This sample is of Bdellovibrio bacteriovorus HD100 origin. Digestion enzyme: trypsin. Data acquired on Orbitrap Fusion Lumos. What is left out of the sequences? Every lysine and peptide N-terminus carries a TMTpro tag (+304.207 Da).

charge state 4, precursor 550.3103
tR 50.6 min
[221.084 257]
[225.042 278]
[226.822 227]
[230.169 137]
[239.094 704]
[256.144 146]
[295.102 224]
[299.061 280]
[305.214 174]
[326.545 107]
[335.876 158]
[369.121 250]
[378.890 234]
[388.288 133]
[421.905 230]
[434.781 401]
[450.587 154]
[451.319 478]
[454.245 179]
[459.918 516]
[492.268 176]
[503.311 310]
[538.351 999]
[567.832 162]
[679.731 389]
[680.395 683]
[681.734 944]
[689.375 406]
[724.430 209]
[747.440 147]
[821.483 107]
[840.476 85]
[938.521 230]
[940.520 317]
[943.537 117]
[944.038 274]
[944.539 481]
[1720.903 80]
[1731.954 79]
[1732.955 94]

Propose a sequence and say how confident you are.
1. MKHEENPWSK: 99%

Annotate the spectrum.
305.214 cleaved tag
335.876 b(3)+++
378.890 b(4)+++
421.905 b(5)+++
434.781 b(2)++
451.319 y(1)
459.918 b(6)+++
492.268 b(7)+++
503.311 b(3)++
538.351 y(2)
567.832 b(4)++
689.375 b(6)++
724.430 y(3)
821.483 y(4)